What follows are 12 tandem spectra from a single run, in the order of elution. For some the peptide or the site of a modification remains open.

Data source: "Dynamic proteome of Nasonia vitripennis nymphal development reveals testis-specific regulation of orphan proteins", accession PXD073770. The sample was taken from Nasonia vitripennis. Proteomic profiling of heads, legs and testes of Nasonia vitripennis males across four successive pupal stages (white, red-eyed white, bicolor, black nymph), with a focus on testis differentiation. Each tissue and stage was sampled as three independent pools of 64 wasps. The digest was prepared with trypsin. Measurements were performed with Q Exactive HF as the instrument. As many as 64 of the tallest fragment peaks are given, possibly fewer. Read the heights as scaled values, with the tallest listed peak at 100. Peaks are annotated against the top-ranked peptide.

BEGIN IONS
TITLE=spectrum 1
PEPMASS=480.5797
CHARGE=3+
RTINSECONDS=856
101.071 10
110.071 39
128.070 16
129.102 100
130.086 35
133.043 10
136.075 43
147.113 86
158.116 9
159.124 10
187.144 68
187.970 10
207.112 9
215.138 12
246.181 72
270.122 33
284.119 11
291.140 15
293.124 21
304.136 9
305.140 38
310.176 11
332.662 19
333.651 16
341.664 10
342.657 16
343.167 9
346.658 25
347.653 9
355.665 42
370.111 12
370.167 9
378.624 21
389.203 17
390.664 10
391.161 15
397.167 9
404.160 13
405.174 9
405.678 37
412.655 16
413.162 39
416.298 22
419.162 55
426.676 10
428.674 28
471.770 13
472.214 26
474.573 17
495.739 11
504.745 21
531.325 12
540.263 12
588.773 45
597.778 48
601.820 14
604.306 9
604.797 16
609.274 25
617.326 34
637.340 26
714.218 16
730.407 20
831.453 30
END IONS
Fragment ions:
m/z 147.113: y1 +K
m/z 246.181: y2 +V
m/z 617.326: y6
m/z 730.407: y7 +L
m/z 831.453: y8 +T
m/z 343.167: b3 +RGE
m/z 472.214: b4 +E
m/z 609.274: b5 +H
m/z 305.140: b5^2
m/z 355.665: b6^2 +T
m/z 504.745: b9^2 +LGQ
m/z 540.263: b10^2 +A
m/z 597.778: b11^2 +D
m/z 129.102: y1-H2O
m/z 130.086: y1-NH3
m/z 604.797: y11-H2O^2
m/z 346.658: b6-H2O^2
m/z 495.739: b9-H2O^2
m/z 588.773: b11-H2O^2
m/z 474.573: p-H2O^3
m/z 187.144: int(TL-CO)
m/z 215.138: int(TL)
m/z 101.071: imm(Q)
m/z 110.071: imm(H)
Shortlist:
1. RGEEHTLGQADVK	almost certain

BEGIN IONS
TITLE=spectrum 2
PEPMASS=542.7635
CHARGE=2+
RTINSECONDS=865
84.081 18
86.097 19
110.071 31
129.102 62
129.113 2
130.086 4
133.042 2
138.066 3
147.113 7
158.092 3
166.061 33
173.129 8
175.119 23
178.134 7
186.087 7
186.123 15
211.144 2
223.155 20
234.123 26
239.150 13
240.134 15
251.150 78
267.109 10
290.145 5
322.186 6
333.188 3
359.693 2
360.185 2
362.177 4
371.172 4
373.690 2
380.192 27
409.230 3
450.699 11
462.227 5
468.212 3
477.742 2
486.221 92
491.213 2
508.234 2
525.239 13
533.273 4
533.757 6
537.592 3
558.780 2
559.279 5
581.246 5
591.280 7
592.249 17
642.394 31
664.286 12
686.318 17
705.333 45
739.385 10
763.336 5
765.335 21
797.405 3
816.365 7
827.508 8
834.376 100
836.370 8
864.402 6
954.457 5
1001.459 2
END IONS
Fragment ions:
m/z 175.119: y1 +R
m/z 592.249: y4 +C(cam)QE
m/z 705.333: y5 +I
m/z 834.376: y6 +E
m/z 486.221: y7^2 +H
m/z 251.150: b2 +LH
m/z 380.192: b3 +E
m/z 158.092: y1-NH3
m/z 816.365: y6-H2O
m/z 223.155: a2
m/z 533.757: p-H2O^2
m/z 267.109: int(HE)
m/z 86.097: imm(L/I)
m/z 110.071: imm(H)
m/z 129.113: imm(R)
m/z 133.042: imm(C(cam))
Shortlist:
1. LHEIC(cam)QER	almost certain

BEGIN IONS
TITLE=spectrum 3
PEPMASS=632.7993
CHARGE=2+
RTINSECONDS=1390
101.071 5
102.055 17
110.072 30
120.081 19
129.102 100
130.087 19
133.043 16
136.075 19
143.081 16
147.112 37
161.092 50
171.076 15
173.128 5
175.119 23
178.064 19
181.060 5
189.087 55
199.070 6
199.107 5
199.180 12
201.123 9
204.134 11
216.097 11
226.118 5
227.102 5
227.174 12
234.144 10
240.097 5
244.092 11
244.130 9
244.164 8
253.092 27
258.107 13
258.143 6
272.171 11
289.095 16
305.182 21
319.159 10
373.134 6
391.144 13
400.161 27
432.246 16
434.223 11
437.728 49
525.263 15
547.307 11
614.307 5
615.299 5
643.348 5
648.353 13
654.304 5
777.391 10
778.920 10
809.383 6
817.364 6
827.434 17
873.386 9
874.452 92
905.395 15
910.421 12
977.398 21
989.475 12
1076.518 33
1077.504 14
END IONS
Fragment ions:
m/z 147.112: y1 +K
m/z 234.144: y2 +S
m/z 305.182: y3 +A
m/z 434.223: y4 +E
m/z 547.307: y5 +L
m/z 648.353: y6 +T
m/z 777.391: y7 +E
m/z 874.452: y8 +P
m/z 437.728: y8^2
m/z 989.475: y9 +D
m/z 189.087: b2 +TS
m/z 391.144: b4 +SD
m/z 129.102: y1-H2O
m/z 130.087: y1-NH3
m/z 171.076: b2-H2O
m/z 258.107: b3-H2O
m/z 373.134: b4-H2O
m/z 161.092: a2
m/z 199.107: int(PE-CO)
m/z 227.102: int(PE)
m/z 102.055: imm(E)
Shortlist:
1. TSSDPETLEASK	almost certain

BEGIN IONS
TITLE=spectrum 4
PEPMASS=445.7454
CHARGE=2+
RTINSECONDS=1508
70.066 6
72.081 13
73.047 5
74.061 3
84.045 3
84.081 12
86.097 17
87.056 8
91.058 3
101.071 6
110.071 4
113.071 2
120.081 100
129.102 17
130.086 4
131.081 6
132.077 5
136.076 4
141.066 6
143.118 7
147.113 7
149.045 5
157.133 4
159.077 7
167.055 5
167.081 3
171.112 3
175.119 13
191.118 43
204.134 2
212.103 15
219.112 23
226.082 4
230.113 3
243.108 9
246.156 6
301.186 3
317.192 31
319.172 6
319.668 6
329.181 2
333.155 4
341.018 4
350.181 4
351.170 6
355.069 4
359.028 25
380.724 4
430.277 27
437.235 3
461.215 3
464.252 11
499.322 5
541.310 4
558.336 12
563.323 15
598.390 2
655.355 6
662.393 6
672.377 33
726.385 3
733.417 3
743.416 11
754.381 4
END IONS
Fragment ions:
m/z 175.119: y1 +R
m/z 246.156: y2 +A
m/z 317.192: y3 +A
m/z 430.277: y4 +I
m/z 558.336: y5 +Q
m/z 672.377: y6 +N
m/z 743.416: y7 +A
m/z 219.112: b2 +FA
m/z 333.155: b3 +N
m/z 461.215: b4 +Q
m/z 541.310: y5-NH3
m/z 655.355: y6-NH3
m/z 726.385: y7-NH3
m/z 191.118: a2
m/z 437.235: p-NH3^2
m/z 243.108: int(NQ)
m/z 84.045: imm(Q-NH3)
m/z 86.097: imm(L/I)
m/z 87.056: imm(N)
m/z 101.071: imm(Q)
m/z 120.081: imm(F)
Shortlist:
1. FANQIAAR	almost certain
Probably mixed in: GTAVVLM(ox)GK (2+, m/z 446.25): y1 147.113, b2 159.077, y2 204.134, b3 230.113, b4 329.181, y3 351.170, y4 464.252, y5 563.323, y6 662.393

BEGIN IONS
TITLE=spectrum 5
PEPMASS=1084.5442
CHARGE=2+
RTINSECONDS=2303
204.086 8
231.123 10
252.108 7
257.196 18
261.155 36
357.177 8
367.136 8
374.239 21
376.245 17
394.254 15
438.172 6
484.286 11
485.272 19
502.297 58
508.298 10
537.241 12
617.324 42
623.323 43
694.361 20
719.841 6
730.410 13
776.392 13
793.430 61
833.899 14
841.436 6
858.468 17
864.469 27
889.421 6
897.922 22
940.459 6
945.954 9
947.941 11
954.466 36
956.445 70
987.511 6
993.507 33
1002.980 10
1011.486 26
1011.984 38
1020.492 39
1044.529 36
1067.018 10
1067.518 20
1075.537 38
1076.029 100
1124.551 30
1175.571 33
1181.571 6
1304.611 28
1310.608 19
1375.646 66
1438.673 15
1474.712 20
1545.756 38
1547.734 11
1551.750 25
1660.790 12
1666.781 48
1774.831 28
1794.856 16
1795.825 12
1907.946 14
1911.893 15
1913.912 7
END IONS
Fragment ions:
m/z 261.155: y2 +NK
m/z 374.239: y3 +L
m/z 502.297: y4 +Q
m/z 617.324: y5 +D
m/z 730.410: y6 +I
m/z 858.468: y7 +Q
m/z 987.511: y8 +E
m/z 1044.529: y9 +G
m/z 1175.571: y10 +M
m/z 1304.611: y11 +E
m/z 1375.646: y12 +A
m/z 1474.712: y13 +V
m/z 1545.756: y14 +A
m/z 1660.790: y15 +D
m/z 1774.831: y16 +N
m/z 1911.893: y17 +H
m/z 956.445: y17^2
m/z 1020.492: y18^2 +K
m/z 257.196: b2 +KK
m/z 394.254: b3 +H
m/z 508.298: b4 +N
m/z 623.323: b5 +D
m/z 694.361: b6 +A
m/z 793.430: b7 +V
m/z 864.469: b8 +A
m/z 993.507: b9 +E
m/z 1124.551: b10 +M
m/z 1181.571: b11 +G
m/z 1310.608: b12 +E
m/z 1438.673: b13 +Q
m/z 719.841: b13^2
m/z 1551.750: b14 +I
m/z 1666.781: b15 +D
m/z 833.899: b15^2
m/z 1794.856: b16 +Q
m/z 897.922: b16^2
m/z 1907.946: b17 +L
m/z 954.466: b17^2
m/z 1011.486: b18^2 +N
m/z 484.286: y4-H2O
m/z 485.272: y4-NH3
m/z 841.436: y7-NH3
m/z 947.941: y17-NH3^2
m/z 1011.984: y18-NH3^2
m/z 376.245: b3-H2O
m/z 889.421: b16-NH3^2
m/z 945.954: b17-NH3^2
m/z 1002.980: b18-NH3^2
m/z 1075.537: p-H2O^2
m/z 1076.029: p-NH3^2
m/z 252.108: int(HN)
m/z 357.177: int(QID)
m/z 367.136: int(HND)
m/z 438.172: int(HNDA)
Shortlist:
1. KKHNDAVAEMGEQIDQLNK	almost certain

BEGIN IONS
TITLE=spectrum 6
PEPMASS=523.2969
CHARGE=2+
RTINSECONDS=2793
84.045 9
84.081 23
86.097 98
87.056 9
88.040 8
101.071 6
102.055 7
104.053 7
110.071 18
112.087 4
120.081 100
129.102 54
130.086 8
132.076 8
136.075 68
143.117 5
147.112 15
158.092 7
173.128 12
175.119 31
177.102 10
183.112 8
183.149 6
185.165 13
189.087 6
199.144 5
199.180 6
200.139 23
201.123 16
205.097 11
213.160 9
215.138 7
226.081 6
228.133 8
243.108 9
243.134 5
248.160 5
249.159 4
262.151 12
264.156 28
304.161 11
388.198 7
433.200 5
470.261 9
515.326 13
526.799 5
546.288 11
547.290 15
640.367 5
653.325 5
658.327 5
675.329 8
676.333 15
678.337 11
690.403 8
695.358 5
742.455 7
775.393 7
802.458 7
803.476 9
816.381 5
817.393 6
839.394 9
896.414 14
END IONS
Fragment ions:
m/z 147.112: y1 +K
m/z 248.160: y2 +T
m/z 690.403: y6
m/z 803.476: y7 +I
m/z 243.108: b2 +NQ
m/z 129.102: y1-H2O
m/z 130.086: y1-NH3
m/z 226.081: b2-NH3
m/z 87.056: a1
m/z 84.045: imm(E-H2O)
m/z 84.081: imm(K-NH3)
m/z 86.097: imm(L/I)
m/z 101.071: imm(Q)
m/z 102.055: imm(E)
Shortlist:
1. NQISLLETK	highly likely

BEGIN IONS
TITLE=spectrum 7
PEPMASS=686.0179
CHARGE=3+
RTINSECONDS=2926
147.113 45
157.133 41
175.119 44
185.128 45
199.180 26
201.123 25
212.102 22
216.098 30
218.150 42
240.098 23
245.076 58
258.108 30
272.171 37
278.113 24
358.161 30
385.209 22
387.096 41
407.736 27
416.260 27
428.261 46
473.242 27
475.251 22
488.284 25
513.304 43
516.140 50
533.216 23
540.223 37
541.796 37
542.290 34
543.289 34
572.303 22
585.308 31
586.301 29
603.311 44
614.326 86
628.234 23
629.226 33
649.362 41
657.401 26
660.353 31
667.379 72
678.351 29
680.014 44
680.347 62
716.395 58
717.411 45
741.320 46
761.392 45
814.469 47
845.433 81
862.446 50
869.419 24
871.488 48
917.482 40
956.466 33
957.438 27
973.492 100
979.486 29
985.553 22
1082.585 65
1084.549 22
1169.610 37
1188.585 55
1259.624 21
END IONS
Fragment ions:
m/z 147.113: y1 +K
m/z 218.150: y2 +A
m/z 717.411: y7
m/z 814.469: y8 +P
m/z 407.736: y8^2
m/z 871.488: y9 +G
m/z 1082.585: y11 +PN
m/z 541.796: y11^2
m/z 1169.610: y12 +S
m/z 585.308: y12^2
m/z 649.362: y13^2 +K
m/z 201.123: y2-NH3
m/z 387.096: b3-NH3
m/z 516.140: b4-NH3
m/z 628.234: b5-H2O
m/z 629.226: b5-NH3
m/z 741.320: b6-H2O
m/z 869.419: b7-H2O
m/z 957.438: b8-NH3
m/z 680.014: p-H2O^3
m/z 680.347: p-NH3^3
m/z 358.161: int(DEL)
Shortlist:
1. QC(cam)DELLKSPNGPSAEVLAK	highly likely

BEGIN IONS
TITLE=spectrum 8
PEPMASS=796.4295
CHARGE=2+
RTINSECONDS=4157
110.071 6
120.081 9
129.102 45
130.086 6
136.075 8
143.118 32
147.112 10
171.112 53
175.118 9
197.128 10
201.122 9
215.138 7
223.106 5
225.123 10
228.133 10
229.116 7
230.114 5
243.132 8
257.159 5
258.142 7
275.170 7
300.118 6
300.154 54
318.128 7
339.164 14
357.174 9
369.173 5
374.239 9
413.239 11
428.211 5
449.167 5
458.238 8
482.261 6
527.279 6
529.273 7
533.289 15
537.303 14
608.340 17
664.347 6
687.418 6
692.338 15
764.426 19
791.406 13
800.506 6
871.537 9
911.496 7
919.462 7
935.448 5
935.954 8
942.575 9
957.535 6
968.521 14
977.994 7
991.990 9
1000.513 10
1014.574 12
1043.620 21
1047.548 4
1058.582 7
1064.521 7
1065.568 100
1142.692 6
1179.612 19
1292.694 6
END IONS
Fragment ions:
m/z 147.112: y1 +K
m/z 275.170: y2 +Q
m/z 374.239: y3 +V
m/z 537.303: y4 +Y
m/z 608.340: y5 +A
m/z 764.426: y7 +GV
m/z 911.496: y8 +F
m/z 968.521: y9 +G
m/z 1065.568: y10 +P
m/z 533.289: y10^2
m/z 1179.612: y11 +N
m/z 1292.694: y12 +L
m/z 171.112: b2 +AV
m/z 300.154: b3 +E
m/z 413.239: b4 +L
m/z 527.279: b5 +N
m/z 129.102: y1-H2O
m/z 130.086: y1-NH3
m/z 257.159: y2-H2O
m/z 258.142: y2-NH3
m/z 143.118: a2
m/z 201.122: int(VE-CO)
m/z 215.138: int(EL-CO)
m/z 225.123: int(EL-H2O)
m/z 228.133: int(LN)
m/z 229.116: int(VE)
m/z 243.132: int(EL)
m/z 339.164: int(ELN-H2O)
m/z 357.174: int(ELN)
m/z 458.238: int(PGFGV)
m/z 529.273: int(PGFGVA)
m/z 120.081: imm(F)
m/z 136.075: imm(Y)
Shortlist:
1. AVELNPGFGVAYVQK	almost certain

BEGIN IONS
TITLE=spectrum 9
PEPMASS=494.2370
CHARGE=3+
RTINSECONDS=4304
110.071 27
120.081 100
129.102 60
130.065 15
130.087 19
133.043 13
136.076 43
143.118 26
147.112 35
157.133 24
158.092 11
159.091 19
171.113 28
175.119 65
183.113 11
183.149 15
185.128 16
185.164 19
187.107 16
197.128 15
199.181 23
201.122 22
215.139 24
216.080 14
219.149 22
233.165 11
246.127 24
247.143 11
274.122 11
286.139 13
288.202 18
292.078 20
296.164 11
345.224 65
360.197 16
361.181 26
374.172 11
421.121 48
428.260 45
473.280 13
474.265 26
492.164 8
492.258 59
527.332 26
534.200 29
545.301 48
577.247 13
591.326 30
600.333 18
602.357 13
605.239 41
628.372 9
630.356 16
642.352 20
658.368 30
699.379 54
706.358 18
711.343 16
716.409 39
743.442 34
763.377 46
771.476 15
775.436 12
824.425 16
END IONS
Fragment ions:
m/z 175.119: y1 +R
m/z 288.202: y2 +I
m/z 345.224: y3 +G
m/z 492.258: y4 +M(ox)
m/z 591.326: y5 +V
m/z 296.164: y5^2
m/z 706.358: y6 +D
m/z 763.377: y7 +G
m/z 292.078: b2 +C(cam)M
m/z 421.121: b3 +E
m/z 534.200: b4 +L
m/z 605.239: b5 +A
m/z 158.092: y1-NH3
m/z 428.260: y4-CH4SO
m/z 527.332: y5-CH4SO
m/z 642.352: y6-CH4SO
m/z 699.379: y7-CH4SO
m/z 133.043: a1
m/z 577.247: a5
m/z 286.139: int(LGD)
m/z 374.172: int(MEL)
Shortlist:
1. C(cam)MELALGDVM(ox)GIR	almost certain

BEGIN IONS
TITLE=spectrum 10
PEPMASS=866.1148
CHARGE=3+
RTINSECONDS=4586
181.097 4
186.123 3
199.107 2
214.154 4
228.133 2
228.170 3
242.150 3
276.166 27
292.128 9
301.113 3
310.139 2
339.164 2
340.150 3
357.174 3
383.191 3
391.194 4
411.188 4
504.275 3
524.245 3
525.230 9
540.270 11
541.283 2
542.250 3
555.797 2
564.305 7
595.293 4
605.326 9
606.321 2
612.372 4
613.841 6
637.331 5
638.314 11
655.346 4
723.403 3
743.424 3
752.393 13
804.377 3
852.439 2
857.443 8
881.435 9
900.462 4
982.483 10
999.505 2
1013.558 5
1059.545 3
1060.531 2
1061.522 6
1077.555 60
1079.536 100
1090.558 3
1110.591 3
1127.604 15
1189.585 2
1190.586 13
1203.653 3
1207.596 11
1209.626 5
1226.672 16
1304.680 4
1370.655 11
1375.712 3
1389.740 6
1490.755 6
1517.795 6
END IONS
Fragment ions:
m/z 276.166: y2 +TR
m/z 391.194: y3 +D
m/z 504.275: y4 +I
m/z 605.326: y5 +T
m/z 752.393: y6 +F
m/z 881.435: y7 +E
m/z 982.483: y8 +T
m/z 1079.536: y9 +P
m/z 540.270: y9^2
m/z 1207.596: y10 +Q
m/z 1370.655: y11 +Y
m/z 228.170: b2 +VK
m/z 612.372: b6
m/z 1013.558: b10
m/z 1127.604: b11 +N
m/z 564.305: b11^2
m/z 1226.672: b12 +V
m/z 613.841: b12^2
m/z 1389.740: b13 +Y
m/z 1517.795: b14 +Q
m/z 1061.522: y9-H2O
m/z 1189.585: y10-H2O
m/z 595.293: y10-H2O^2
m/z 555.797: b11-NH3^2
m/z 181.097: int(PT-H2O)
m/z 199.107: int(PT)
m/z 228.133: int(LN)
m/z 292.128: int(YQ)
Shortlist:
1. VKVDGLSNSLNVYQPTEFTIDTR	almost certain

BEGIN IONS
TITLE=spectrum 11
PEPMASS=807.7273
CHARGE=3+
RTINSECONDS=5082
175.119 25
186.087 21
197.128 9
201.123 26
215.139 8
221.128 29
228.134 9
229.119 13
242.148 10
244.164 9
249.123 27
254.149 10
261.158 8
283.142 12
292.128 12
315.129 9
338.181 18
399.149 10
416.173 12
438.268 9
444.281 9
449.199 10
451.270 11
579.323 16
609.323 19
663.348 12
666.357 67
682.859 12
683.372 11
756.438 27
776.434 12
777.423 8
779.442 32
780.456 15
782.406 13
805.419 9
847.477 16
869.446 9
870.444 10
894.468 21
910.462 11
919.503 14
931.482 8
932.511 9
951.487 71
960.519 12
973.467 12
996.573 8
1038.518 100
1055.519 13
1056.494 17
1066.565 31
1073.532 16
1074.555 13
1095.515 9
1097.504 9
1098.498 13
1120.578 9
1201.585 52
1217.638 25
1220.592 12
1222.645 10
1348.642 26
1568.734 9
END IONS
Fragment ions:
m/z 175.119: y1 +R
m/z 338.181: y2 +Y
m/z 451.270: y3 +I
m/z 579.323: y4 +Q
m/z 666.357: y5 +S
m/z 779.442: y6 +I
m/z 894.468: y7 +D
m/z 951.487: y8 +G
m/z 1038.518: y9 +S
m/z 1201.585: y10 +Y
m/z 1348.642: y11 +F
m/z 1568.734: y13 +GY
m/z 186.087: b2 +AN
m/z 315.129: b3 +E
m/z 416.173: b4 +T
m/z 782.406: b8
m/z 910.462: b10 +AG
m/z 1073.532: b11 +Y
m/z 1220.592: b12 +F
m/z 399.149: b4-NH3
m/z 1055.519: b11-H2O
m/z 1056.494: b11-NH3
m/z 197.128: int(PV)
m/z 201.123: int(IS)
m/z 229.119: int(DI)
m/z 242.148: int(QI)
m/z 254.149: int(PVG)
m/z 292.128: int(AGY)
m/z 438.268: int(PVGLA)
Shortlist:
1. ANETPVGLAGYFYSGDISQIYR	almost certain

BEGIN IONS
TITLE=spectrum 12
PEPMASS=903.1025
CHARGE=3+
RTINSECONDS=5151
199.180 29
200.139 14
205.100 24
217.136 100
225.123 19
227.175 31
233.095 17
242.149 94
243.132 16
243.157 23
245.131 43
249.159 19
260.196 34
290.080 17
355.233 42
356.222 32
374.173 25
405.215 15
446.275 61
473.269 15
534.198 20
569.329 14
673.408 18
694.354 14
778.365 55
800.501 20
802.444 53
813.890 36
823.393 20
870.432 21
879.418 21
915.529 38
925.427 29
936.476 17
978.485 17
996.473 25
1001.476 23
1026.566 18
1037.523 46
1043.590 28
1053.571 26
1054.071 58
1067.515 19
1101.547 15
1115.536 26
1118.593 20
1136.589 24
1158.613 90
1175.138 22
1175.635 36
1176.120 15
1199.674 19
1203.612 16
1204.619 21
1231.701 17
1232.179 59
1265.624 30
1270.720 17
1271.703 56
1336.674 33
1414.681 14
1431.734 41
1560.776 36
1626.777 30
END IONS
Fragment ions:
m/z 778.365: y6
m/z 925.427: y7 +F
m/z 996.473: y8 +A
m/z 1067.515: y9 +A
m/z 936.476: y17^2
m/z 200.139: a2
Shortlist:
1. NIGDQPNPTSSATPLFAAFPNMNRF	about even